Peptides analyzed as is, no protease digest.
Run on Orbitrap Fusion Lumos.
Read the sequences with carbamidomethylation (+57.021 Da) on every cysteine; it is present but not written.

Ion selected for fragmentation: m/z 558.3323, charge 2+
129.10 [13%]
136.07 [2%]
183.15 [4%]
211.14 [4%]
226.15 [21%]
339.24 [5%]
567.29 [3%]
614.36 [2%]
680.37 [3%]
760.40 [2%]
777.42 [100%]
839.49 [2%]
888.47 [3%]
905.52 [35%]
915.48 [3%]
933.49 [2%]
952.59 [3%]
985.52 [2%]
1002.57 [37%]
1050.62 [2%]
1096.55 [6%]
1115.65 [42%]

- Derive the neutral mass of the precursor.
  Taking the proton mass 1.00728 off the m/z and then multiplying by 2 gives 1114.650 Da.

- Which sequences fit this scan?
  IPKPITQRY
Reliability: 0.98

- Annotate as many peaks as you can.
  567.29 = y4; 680.37 = y5; 777.42 = y6; 905.52 = y7; 1002.57 = y8; 211.14 = b2; 339.24 = b3; 760.40 = y6-NH3; 183.15 = a2; 1115.65 = p; 226.15 = PK internal; 136.07 = imm Y

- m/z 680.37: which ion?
  The m/z 680.37 peak is y5, meaning the last 5 residues (ITQRY), charge 1+.